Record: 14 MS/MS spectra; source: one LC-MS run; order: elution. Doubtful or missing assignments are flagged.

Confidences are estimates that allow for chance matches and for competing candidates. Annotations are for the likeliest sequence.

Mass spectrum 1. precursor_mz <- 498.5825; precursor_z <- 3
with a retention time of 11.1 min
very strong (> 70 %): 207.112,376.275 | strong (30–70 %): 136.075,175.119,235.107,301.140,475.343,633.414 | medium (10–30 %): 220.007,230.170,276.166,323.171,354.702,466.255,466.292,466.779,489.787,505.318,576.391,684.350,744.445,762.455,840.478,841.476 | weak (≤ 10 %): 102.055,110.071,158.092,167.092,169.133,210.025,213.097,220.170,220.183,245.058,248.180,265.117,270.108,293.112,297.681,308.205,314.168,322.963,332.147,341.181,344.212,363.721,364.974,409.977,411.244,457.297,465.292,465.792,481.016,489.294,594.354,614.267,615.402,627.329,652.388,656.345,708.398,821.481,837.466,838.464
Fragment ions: y2 = 213.097, y5 = 614.267, b4 = 627.329, b5 = 684.350, y3-H2O = 332.147, imm E = 102.055, imm H = 110.071, imm Y = 136.075, intact tag = 230.170
Suggested sequence: [TMT6plex]-GPNEGPVYTHHG
How sure: unlikely

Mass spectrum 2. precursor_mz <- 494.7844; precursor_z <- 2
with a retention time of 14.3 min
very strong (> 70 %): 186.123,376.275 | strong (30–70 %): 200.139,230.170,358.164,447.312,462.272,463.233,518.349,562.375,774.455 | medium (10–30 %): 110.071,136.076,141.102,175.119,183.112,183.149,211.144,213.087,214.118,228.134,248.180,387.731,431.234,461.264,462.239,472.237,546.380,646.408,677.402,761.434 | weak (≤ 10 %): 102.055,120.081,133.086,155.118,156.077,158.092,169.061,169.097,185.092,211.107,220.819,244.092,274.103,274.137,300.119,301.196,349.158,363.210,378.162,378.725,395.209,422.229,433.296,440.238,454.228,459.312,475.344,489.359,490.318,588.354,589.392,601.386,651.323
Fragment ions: y1 = 376.275, y2 = 447.312, y3 = 518.349, y5 = 646.408, y6 = 761.434, b2 = 228.134, b2-NH3 = 211.107, a2 = 200.139, AAA internal = 214.118, DGA internal = 244.092, intact tag = 230.170
Suggested sequence: NLDGAAAK[TMT6plex]
How sure: confident
Monoisotopic mass: 987.5552 Da | Protein match: Adenylyl-sulfate reductase subunit alpha (DQK91_00230, A0A6P1ZPA3) | Residues: 136-143 | Protein's organism: Oceanidesulfovibrio marinus

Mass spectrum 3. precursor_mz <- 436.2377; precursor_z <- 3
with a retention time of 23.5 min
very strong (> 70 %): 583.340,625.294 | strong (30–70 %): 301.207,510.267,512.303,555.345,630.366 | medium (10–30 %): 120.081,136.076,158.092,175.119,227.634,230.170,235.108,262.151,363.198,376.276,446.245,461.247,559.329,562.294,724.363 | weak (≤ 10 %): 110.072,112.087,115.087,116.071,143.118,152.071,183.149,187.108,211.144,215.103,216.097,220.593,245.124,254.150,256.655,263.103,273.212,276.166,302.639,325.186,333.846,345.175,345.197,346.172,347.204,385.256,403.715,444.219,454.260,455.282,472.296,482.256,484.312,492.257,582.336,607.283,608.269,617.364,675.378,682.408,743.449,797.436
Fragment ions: y1 = 175.119, y2 = 262.151, y3 = 363.198, y4 = 510.267, y5 = 625.294, y6 = 724.363, b1 = 301.207, b3 = 455.282, b4 = 512.303, b5 = 583.340, b6 = 682.408, b7 = 797.436, y1-NH3 = 158.092, y2-NH3 = 245.124, y3-NH3 = 346.172, y4-H2O = 492.257, y5-H2O = 607.283, y5-NH3 = 608.269, a1 = 273.212, a4 = 484.312, a5 = 555.345, VD-CO internal = 187.108, VD internal = 215.103, DF-CO internal = 235.108, DF internal = 263.103, imm R-NH3 = 112.087, imm F = 120.081, intact tag = 230.170
Suggested sequence: [TMT6plex]-APGGAVDFTSR
How sure: confident
Monoisotopic mass: 1305.6880 Da | Protein match: Tripartite tricarboxylate transporter substrate binding protein (DQK91_02585, A0A6P1ZQS4) | Residues: 39-49 | Protein's organism: Oceanidesulfovibrio marinus

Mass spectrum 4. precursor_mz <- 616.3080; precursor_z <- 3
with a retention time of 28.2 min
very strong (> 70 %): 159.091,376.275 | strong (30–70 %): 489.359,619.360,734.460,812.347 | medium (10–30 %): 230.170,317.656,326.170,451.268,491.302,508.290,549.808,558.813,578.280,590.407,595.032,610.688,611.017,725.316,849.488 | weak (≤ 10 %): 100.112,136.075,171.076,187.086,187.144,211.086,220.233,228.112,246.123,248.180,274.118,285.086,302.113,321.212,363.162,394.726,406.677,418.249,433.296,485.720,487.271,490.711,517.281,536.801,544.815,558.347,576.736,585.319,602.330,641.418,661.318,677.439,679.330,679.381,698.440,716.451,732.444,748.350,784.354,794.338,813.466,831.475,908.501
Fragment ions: y1 = 376.275, y2 = 489.359, y3 = 590.407, y4 = 677.439, y5 = 734.460, y6 = 849.488, b2 = 418.249, b3 = 578.280, b4 = 725.316, b5 = 812.347, y5-H2O = 716.451, y6-H2O = 831.475, b4-CH4SO = 661.318, b5-CH4SO = 748.350, b5-H2O = 794.338, a5 = 784.354, SW-CO internal = 246.123, SW internal = 274.118, WD internal = 302.113, imm W = 159.091, intact tag = 230.170
Suggested sequence: [TMT6plex]-TSC[Carbamidomethyl]M[Oxidation]SWDGSTLK[TMT6plex]
How sure: confident
Monoisotopic mass: 1845.9007 Da | Protein match: Dissimilatory-type sulfite reductase subunit alpha (dsrA, A0A6P1ZMT0) | Residues: 286-297 | Protein's organism: Oceanidesulfovibrio marinus

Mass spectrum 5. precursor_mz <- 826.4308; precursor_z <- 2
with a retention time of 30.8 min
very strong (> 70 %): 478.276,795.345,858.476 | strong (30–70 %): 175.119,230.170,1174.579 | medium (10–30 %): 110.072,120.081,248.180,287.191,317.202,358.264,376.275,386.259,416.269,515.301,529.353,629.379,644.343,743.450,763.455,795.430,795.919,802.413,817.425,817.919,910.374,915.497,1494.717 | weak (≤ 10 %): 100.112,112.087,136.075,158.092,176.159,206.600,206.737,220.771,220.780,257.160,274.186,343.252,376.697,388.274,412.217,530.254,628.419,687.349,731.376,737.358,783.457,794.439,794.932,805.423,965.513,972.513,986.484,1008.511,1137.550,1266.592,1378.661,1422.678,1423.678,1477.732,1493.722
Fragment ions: y1 = 175.119, y2 = 274.186, y4 = 478.276, y7 = 737.358, y10 = 1008.511, y11 = 1137.550, y12 = 1266.592, b1 = 287.191, b2 = 386.259, b3 = 515.301, b4 = 644.343, b5 = 731.376, b6 = 802.413, b7 = 915.497, b8 = 972.513, b10 = 1174.579, b12 = 1378.661, b13 = 1477.732, y1-NH3 = 158.092, y2-NH3 = 257.160, a2 = 358.264, parent-H2O++ = 817.425, parent-NH3++ = 817.919, imm R-NH3 = 112.087, imm F = 120.081, intact tag = 230.170
Suggested sequence: [TMT6plex]-GVEESAIGSDGFVR
How sure: confident
Monoisotopic mass: 1650.8416 Da | Protein match: Lipoprotein (DQK91_13625, A0A6P1ZEJ6) | Residues: 146-159 | Protein's organism: Oceanidesulfovibrio marinus

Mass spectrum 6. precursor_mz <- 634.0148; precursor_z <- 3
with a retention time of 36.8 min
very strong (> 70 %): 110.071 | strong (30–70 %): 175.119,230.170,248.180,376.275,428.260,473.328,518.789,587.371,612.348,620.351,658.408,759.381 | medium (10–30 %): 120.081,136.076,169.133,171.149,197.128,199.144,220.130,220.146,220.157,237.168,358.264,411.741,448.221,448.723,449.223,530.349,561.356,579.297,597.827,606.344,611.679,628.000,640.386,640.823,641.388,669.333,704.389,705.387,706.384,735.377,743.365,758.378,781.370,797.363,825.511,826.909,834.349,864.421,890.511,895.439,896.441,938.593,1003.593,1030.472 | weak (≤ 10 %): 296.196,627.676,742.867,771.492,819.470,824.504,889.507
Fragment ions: y1 = 376.275, y2 = 473.328, y2++ = 237.168, y3 = 530.349, y4 = 587.371, y5 = 658.408, y6 = 771.492, b2 = 199.144, b7 = 834.349, b9 = 1030.472, y1-H2O = 358.264, a2 = 171.149, VPV internal = 296.196, intact tag = 230.170
Suggested sequence: VVESC[Carbamidomethyl]C[Carbamidomethyl]VPVVIAGGPK[TMT6plex]
How sure: confident
Monoisotopic mass: 1899.0161 Da | Protein match: 2-amino-3,7-dideoxy-D-threo-hept-6-ulosonate synthase (DQK91_05050, A0A6P1ZKA1) | Residues: 190-205 | Protein's organism: Oceanidesulfovibrio marinus

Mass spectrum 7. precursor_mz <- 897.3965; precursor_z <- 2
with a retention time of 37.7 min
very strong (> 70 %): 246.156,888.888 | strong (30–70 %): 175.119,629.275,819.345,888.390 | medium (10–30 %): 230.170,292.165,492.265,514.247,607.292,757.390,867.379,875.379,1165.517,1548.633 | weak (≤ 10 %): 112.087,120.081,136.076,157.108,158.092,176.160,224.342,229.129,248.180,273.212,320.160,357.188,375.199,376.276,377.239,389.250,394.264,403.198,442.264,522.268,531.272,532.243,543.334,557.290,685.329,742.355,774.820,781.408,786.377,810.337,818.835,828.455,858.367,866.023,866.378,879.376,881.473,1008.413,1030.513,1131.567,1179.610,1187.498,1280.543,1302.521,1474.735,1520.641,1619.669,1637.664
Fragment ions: y1 = 175.119, y2 = 246.156, y3 = 375.199, y4 = 522.268, y5 = 685.329, y6 = 786.377, y9 = 1165.517, y10 = 1302.521, b1 = 377.239, b2 = 492.265, b3 = 629.275, b5 = 879.376, b6 = 1008.413, b10 = 1548.633, b11 = 1619.669, y1-H2O = 157.108, y1-NH3 = 158.092, y2-NH3 = 229.129, y3-H2O = 357.188, a10 = 1520.641, parent-H2O++ = 888.390, parent-NH3++ = 888.888, imm R-NH3 = 112.087, imm F = 120.081, imm Y = 136.076, intact tag = 230.170
Suggested sequence: [TMT6plex]-FDDYSETYFEAR + a sodium ion in place of a proton (+21.982 Da) (site open)
How sure: probable

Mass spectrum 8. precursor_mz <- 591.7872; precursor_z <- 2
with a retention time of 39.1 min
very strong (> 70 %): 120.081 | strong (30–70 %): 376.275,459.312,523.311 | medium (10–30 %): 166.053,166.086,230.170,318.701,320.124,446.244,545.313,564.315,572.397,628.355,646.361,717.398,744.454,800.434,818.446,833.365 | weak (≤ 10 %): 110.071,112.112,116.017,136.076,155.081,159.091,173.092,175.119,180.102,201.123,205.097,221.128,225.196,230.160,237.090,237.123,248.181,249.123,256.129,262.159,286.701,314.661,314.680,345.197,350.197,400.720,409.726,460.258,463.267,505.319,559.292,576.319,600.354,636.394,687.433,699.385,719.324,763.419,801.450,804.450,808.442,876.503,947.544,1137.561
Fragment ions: y1 = 166.086, y2 = 237.123, b3 = 559.292, b4 = 719.324, b5 = 833.365, imm F = 120.081, intact tag = 230.170
Suggested sequence: [TMT6plex]-VDDC[Carbamidomethyl]NIAF
How sure: likely

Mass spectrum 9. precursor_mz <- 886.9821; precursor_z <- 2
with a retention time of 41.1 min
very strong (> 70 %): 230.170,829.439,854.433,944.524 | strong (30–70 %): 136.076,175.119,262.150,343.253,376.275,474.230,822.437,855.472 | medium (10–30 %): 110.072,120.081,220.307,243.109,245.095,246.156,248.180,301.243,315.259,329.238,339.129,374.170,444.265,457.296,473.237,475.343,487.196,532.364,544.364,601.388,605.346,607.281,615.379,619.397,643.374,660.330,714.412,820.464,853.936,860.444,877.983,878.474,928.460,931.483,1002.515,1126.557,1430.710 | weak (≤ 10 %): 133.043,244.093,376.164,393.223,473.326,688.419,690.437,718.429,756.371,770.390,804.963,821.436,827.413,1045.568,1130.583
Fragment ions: y3 = 605.346, y4 = 718.429, y6 = 944.524, y8 = 1130.583, y10 = 1430.710, b1 = 343.253, b2 = 457.296, b3 = 643.374, b4 = 714.412, b5 = 829.439, b10++ = 820.464, a1 = 315.259, a3 = 615.379, parent-H2O++ = 877.983, parent-NH3++ = 878.474, NWAD internal = 487.196, intact tag = 230.170
Suggested sequence: [TMT6plex]-INWADPEINK[TMT6plex]D
How sure: confident
Monoisotopic mass: 1771.9510 Da | Protein match: Phosphoenolpyruvate synthase (DQK91_06945, A0A6P1ZK04) | Residues: 107-117 | Protein's organism: Oceanidesulfovibrio marinus

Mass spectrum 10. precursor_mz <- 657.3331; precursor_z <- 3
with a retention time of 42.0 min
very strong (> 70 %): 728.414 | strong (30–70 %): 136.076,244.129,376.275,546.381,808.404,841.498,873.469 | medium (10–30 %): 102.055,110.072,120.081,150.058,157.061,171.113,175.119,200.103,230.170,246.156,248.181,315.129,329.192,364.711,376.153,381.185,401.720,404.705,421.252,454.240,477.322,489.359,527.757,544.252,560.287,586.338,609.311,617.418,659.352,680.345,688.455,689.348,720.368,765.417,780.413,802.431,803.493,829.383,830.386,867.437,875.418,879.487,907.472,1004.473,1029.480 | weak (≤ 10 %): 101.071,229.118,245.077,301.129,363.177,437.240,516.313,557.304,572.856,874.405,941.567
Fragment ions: y1 = 175.119, y3 = 329.192, y5 = 557.304, y6 = 720.368, y7 = 867.437, b3 = 560.287, b4 = 659.352, b7 = 1004.473, imm Q = 101.071, imm E = 102.055, imm F = 120.081, imm Y = 136.076, intact tag = 230.170
Suggested sequence: [TMT6plex]-DSQVTDEVFYLDAT[Dehydrated]R
How sure: unlikely

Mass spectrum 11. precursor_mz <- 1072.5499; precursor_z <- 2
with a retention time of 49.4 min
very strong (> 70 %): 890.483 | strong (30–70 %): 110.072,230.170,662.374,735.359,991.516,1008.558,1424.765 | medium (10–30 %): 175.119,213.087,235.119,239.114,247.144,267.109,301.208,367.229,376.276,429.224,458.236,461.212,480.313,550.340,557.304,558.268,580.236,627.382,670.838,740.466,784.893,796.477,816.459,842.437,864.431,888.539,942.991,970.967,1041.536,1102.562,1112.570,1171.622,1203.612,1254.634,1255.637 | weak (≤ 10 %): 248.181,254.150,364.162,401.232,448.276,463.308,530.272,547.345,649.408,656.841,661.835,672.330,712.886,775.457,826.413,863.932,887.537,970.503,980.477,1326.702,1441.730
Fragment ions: y1 = 175.119, y4 = 458.236, y5 = 557.304, y6 = 672.330, y8 = 842.437, y9 = 970.503, y10 = 1041.536, y11 = 1112.570, y13 = 1326.702, y14 = 1441.730, b2 = 247.144
Suggested sequence: VFVDELDTLAAQGIDVGPER
How sure: probable
Monoisotopic mass: 2143.0797 Da | Protein match: Adenylosuccinate synthetase (purA, A0ABX6NJT5) | Residues: 78-97 | Protein's organism: Oceanidesulfovibrio marinus

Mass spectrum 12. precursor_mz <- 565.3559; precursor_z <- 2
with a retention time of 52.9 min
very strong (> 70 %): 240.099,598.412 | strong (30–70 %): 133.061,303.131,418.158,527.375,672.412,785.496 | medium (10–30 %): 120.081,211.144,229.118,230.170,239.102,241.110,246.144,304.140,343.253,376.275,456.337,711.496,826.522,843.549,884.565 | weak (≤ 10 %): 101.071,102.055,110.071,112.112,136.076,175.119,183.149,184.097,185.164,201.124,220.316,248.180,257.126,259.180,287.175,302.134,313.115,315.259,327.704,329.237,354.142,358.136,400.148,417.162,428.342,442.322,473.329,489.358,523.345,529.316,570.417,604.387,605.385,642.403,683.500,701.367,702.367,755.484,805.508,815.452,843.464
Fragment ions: y1 = 133.061, y2 = 246.144, b1 = 329.237, b2 = 442.322, b4 = 672.412, b5 = 785.496, b6 = 884.565, y2-NH3 = 229.118, imm E = 102.055, intact tag = 230.170
Suggested sequence: [TMT6plex]-VITELVLN
How sure: confident
Monoisotopic mass: 1128.6957 Da | Protein match: maltose alpha-D-glucosyltransferase (treS, A0A6P1ZK20) | Residues: 104-111 | Protein's organism: Oceanidesulfovibrio marinus

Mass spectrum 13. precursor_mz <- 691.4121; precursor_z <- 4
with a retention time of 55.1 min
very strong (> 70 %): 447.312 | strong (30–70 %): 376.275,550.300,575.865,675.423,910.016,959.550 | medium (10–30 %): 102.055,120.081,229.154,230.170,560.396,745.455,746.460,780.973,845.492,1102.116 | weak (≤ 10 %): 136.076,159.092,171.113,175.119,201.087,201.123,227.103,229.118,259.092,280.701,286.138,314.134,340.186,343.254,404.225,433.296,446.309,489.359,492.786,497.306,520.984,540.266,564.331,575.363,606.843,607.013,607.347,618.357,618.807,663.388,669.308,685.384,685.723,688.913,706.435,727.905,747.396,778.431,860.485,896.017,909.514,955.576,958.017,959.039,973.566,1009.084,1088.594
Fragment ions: y1 = 376.275, y2 = 447.312, y3 = 560.396, y3++ = 280.701, y4 = 675.423, y5 = 746.460, b1 = 343.254, b4 = 706.435, b6++ = 575.865, b8++ = 688.913, b9++ = 745.455, b10++ = 780.973, b11++ = 845.492, b12++ = 910.016, b13++ = 959.550, b14++ = 1009.084, b16++ = 1102.116, VA internal = 171.113, AE internal = 201.087, EV-CO internal = 201.123, PE internal = 227.103, EV internal = 229.118, EE internal = 259.092, VAD internal = 286.138, PEL internal = 340.186, PELAE internal = 540.266, PELAEE internal = 669.308, imm E = 102.055, imm Y = 136.076, intact tag = 230.170
Suggested sequence: [TMT6plex]-LTYVSK[TMT6plex]PELAEEVVADIAK[TMT6plex]
How sure: confident
Monoisotopic mass: 2761.6086 Da

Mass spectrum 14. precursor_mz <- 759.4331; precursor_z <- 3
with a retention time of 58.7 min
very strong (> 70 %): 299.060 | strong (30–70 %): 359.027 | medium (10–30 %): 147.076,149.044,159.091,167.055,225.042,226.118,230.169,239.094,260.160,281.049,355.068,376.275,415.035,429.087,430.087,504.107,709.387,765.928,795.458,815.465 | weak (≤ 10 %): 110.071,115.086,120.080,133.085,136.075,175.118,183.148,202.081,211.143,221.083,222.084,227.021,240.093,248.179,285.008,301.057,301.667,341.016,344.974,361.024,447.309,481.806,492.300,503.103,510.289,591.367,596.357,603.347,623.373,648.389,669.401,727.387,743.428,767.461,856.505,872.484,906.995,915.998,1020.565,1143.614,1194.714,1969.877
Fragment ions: y1 = 376.275, y3 = 596.357, y4 = 743.428, y5 = 856.505, y8 = 1143.614, b2 = 492.300, b3 = 591.367, b4 = 648.389, b5 = 795.458, b7 = 1020.565, a5 = 767.461, imm F = 120.080, imm Y = 136.075, intact tag = 230.169
Suggested sequence: [TMT6plex]-YVVGFPQLTN[Deamidated]AIFGYK[TMT6plex]
How sure: likely
Not ruled out: [TMT6plex]-YVVGFPQLTNAIFGYK[TMT6plex] isolated at M+1 (unlikely)
Protein match: Outer membrane homotrimeric porin (DQK91_00960, A0A6P1ZL49) | Residues: 423-438 | Protein's organism: Oceanidesulfovibrio marinus

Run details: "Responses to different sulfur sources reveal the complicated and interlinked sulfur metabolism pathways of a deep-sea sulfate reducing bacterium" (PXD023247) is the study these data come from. The material is from Oceanidesulfovibrio marinus. The proteins had been digested by trypsin. Acquisition: HCD on Q Exactive Plus.